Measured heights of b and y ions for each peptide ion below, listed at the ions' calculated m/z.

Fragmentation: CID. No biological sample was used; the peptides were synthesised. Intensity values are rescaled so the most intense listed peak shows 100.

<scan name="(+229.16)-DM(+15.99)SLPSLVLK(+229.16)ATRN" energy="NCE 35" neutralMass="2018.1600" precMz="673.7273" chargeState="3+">
<mz_array>345.1971 461.2467 466.2979 515.8322 572.3742 579.2646 615.8902 692.3486 720.9586 764.4746 779.9676 815.4861 818.5046 837.9923 866.0099 876.4334 931.5886 1030.6571 1327.8259</mz_array>
<intensity_array>46 15 8 15 15 15 15 31 46 31 31 31 38 23 8 8 100 8 8</intensity_array>
<assignment>"b(1)+" "y(4)+" "y(6)++" "y(7)++" "y(8)++" "b(3)+" "y(9)++" "b(4)+" "y(11)++" "y(12)++" "b(10)++" "b(11)++" "y(5)+" "y(13)++" "b(12)++" "b(6)+" "y(6)+" "y(7)+" "y(10)+"</assignment>
</scan>

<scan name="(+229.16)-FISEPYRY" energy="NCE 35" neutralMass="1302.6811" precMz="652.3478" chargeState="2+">
<mz_array>338.1823 377.2386 490.3227 561.8109 577.3547 598.2984 706.3973 727.3409 803.4501 814.3730 927.4570 966.5134</mz_array>
<intensity_array>2 20 18 37 14 89 100 3 3 20 23 13</intensity_array>
<assignment>"y(2)+" "b(1)+" "b(2)+" "b(7)++" "b(3)+" "y(4)+" "b(4)+" "y(5)+" "b(5)+" "y(6)+" "y(7)+" "b(6)+"</assignment>
</scan>

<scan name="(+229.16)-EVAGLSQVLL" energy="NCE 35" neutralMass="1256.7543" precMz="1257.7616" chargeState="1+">
<mz_array>359.2128 458.2812 529.3184 586.3398 699.4238 786.4559 914.5145 1013.5829 1126.6670</mz_array>
<intensity_array>2 6 9 12 22 13 43 100 84</intensity_array>
<assignment>"b(1)+" "b(2)+" "b(3)+" "b(4)+" "b(5)+" "b(6)+" "b(7)+" "b(8)+" "b(9)+"</assignment>
</scan>

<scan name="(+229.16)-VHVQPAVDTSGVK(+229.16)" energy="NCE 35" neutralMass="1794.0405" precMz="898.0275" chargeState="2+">
<mz_array>329.2386 376.2757 466.2975 467.7740 475.3441 532.3656 565.3660 615.8482 619.3976 632.3484 665.3824 693.4245 710.3933 720.4453 733.9119 790.4773 835.4723 861.5144 934.5406 960.5828 1005.5778 1075.6097 1102.6306 1176.6575 1230.6891 1263.6895 1320.7109 1329.7576 1419.7793 1466.8164</mz_array>
<intensity_array>16 16 30 3 2 6 35 3 6 1 7 59 2 55 21 1 32 7 5 21 5 34 100 2 24 2 3 19 15 16</intensity_array>
<assignment>"b(1)+" "y(1)+" "b(2)+" "y(7)++" "y(2)+" "y(3)+" "b(3)+" "y(10)++" "y(4)+" "b(10)++" "y(11)++" "b(4)+" "b(12)++" "y(5)+" "y(12)++" "b(5)+" "y(6)+" "b(6)+" "y(7)+" "b(7)+" "y(8)+" "b(8)+" "y(9)+" "b(9)+" "y(10)+" "b(10)+" "b(11)+" "y(11)+" "b(12)+" "y(12)+"</assignment>
</scan>

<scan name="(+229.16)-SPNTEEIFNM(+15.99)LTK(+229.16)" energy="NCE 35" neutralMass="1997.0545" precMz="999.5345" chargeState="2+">
<mz_array>317.2022 376.2757 414.2550 477.3234 499.7808 528.2979 556.3228 590.4075 629.3456 685.3654 735.8892 737.4429 758.3882 792.9107 841.4371 851.4858 887.4308 1000.5148 1111.6383 1147.5833 1240.6809 1261.6262 1369.7235 1408.6616 1470.7711 1521.7456 1584.8141 1622.7933 1681.8668</mz_array>
<intensity_array>27 74 17 35 4 20 1 27 14 3 6 16 45 6 12 27 100 5 37 35 23 29 12 16 24 18 8 45 51</intensity_array>
<assignment>"b(1)+" "y(1)+" "b(2)+" "y(2)+" "y(6)++" "b(3)+" "y(7)++" "y(3)+" "b(4)+" "y(9)++" "y(10)++" "y(4)+" "b(5)+" "y(11)++" "y(12)++" "y(5)+" "b(6)+" "b(7)+" "y(7)+" "b(8)+" "y(8)+" "b(9)+" "y(9)+" "b(10)+" "y(10)+" "b(11)+" "y(11)+" "b(12)+" "y(12)+"</assignment>
</scan>

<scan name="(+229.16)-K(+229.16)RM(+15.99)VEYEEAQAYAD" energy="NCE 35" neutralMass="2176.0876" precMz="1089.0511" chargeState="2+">
<mz_array>770.4157 869.9636 905.4821 987.0138 1022.5323 1059.4265</mz_array>
<intensity_array>20 60 70 90 100 10</intensity_array>
<assignment>"b(8)++" "b(10)++" "b(11)++" "b(12)++" "b(13)++" "y(9)+"</assignment>
</scan>

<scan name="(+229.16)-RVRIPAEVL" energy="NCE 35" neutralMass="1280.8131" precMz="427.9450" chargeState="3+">
<mz_array>132.1019 231.1703 377.7661 448.7818 461.8110 526.3323 575.8665</mz_array>
<intensity_array>5 4 2 2 11 49 100</intensity_array>
<assignment>"y(1)+" "y(2)+" "b(4)++" "y(8)++" "b(6)++" "b(7)++" "b(8)++"</assignment>
</scan>

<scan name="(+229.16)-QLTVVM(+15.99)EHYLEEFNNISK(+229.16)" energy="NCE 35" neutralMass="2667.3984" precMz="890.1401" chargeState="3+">
<mz_array>358.2288 376.2757 402.7425 463.3078 471.3128 572.3605 576.3918 592.3207 605.3193 661.8613 671.4290 673.8524 690.4348 730.3945 743.3930 770.4974 794.9158 804.4777 811.9224 859.4371 876.4437 917.5328 932.9713 949.9614 951.5461 989.9927 999.4956 1046.5753 1049.0298 1080.5887 1099.5537 1103.5563 1147.0723 1156.0957 1183.6343 1209.6312 1322.7153 1346.6976 1459.7816 1485.7787 1588.8242 1622.8376</mz_array>
<intensity_array>6 23 19 65 6 12 25 38 2 2 23 56 35 63 6 31 90 60 17 100 4 15 23 6 60 21 6 54 25 52 6 77 8 6 10 42 37 4 2 13 2 8</intensity_array>
<assignment>"b(1)+" "y(1)+" "y(5)++" "y(2)+" "b(2)+" "b(3)+" "y(3)+" "b(8)++" "y(8)++" "y(9)++" "b(4)+" "b(9)++" "y(4)+" "b(10)++" "y(10)++" "b(5)+" "b(11)++" "y(5)+" "y(11)++" "b(12)++" "y(12)++" "b(6)+" "b(13)++" "y(13)++" "y(6)+" "b(14)++" "y(14)++" "b(7)+" "y(15)++" "y(7)+" "y(16)++" "b(16)++" "b(17)++" "y(17)++" "b(8)+" "y(8)+" "y(9)+" "b(9)+" "b(10)+" "y(10)+" "b(11)+" "y(11)+"</assignment>
</scan>

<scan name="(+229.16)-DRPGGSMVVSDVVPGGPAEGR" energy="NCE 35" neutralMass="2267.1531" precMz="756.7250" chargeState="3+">
<mz_array>232.1404 345.1971 370.6879 400.2166 420.2221 465.7369 501.2982 515.2711 529.2729 564.8053 570.7858 586.2944 608.3213 643.3158 655.3725 665.8348 669.8542 712.3940 715.3690 735.3745 740.3686 764.9032 778.8905 807.4012 813.4296 839.4370 841.9403 870.4510 884.4384 938.5054 954.4960 962.4889 1019.0173 1029.5349 1047.5280 1053.5323 1128.6033 1140.5643 1239.6328 1330.6622 1338.7012 1429.7307 1528.7991</mz_array>
<intensity_array>2 3 9 3 2 3 2 5 4 9 2 4 6 6 1 100 2 3 71 99 87 10 1 3 2 11 2 3 1 14 2 3 5 3 1 3 2 5 2 3 1 3 6</intensity_array>
<assignment>"y(2)+" "b(1)+" "y(8)++" "b(6)++" "y(9)++" "b(7)++" "b(2)+" "b(8)++" "y(5)+" "b(9)++" "y(12)++" "y(6)+" "b(10)++" "y(7)+" "b(4)+" "b(11)++" "y(14)++" "b(5)+" "b(12)++" "y(15)++" "y(8)+" "b(13)++" "y(16)++" "y(17)++" "b(14)++" "y(9)+" "b(15)++" "b(16)++" "y(19)++" "y(10)+" "b(18)++" "y(20)++" "b(19)++" "b(8)+" "b(20)++" "y(11)+" "b(9)+" "y(12)+" "y(13)+" "b(11)+" "y(14)+" "b(12)+" "b(13)+"</assignment>
</scan>

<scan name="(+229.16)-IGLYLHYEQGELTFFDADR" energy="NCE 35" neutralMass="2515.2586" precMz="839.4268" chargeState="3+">
<mz_array>343.2543 361.1830 400.2757 463.7867 476.2100 513.3598 545.3184 609.8397 623.2784 649.8042 673.8690 676.4232 702.3797 766.9009 770.3468 789.5072 795.8572 823.4430 864.3867 871.3945 873.9669 920.9286 926.5661 947.5010 984.4785 1002.4603 1021.0353 1078.5487 1087.5131 1089.6294 1113.5211 1170.5426 1171.5808 1218.6720 1298.6012 1346.7306 1427.6438 1590.7070 1727.7660</mz_array>
<intensity_array>4 11 3 46 8 11 32 35 16 3 65 44 32 88 31 100 3 24 37 49 15 2 31 6 35 2 3 23 4 10 13 46 48 8 17 1 19 12 1</intensity_array>
<assignment>"b(1)+" "y(3)+" "b(2)+" "b(6)++" "y(4)+" "b(3)+" "b(7)++" "b(8)++" "y(5)+" "y(11)++" "b(9)++" "b(4)+" "b(10)++" "b(11)++" "y(6)+" "b(5)+" "y(13)++" "b(12)++" "y(14)++" "y(7)+" "b(13)++" "y(15)++" "b(6)+" "b(14)++" "y(8)+" "y(16)++" "b(15)++" "b(16)++" "y(18)++" "b(7)+" "y(9)+" "y(10)+" "b(18)++" "b(8)+" "y(11)+" "b(9)+" "y(12)+" "y(13)+" "y(14)+"</assignment>
</scan>

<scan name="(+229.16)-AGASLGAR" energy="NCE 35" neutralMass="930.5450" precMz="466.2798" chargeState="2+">
<mz_array>175.1190 301.2073 303.1775 358.2288 416.2616 429.2659 503.2936 516.2979 574.3307 629.3820 631.3522 686.4034 757.4406</mz_array>
<intensity_array>90 50 10 20 30 40 30 70 20 70 60 100 100</intensity_array>
<assignment>"y(1)+" "b(1)+" "y(3)+" "b(2)+" "y(4)+" "b(3)+" "y(5)+" "b(4)+" "y(6)+" "b(5)+" "y(7)+" "b(6)+" "b(7)+"</assignment>
</scan>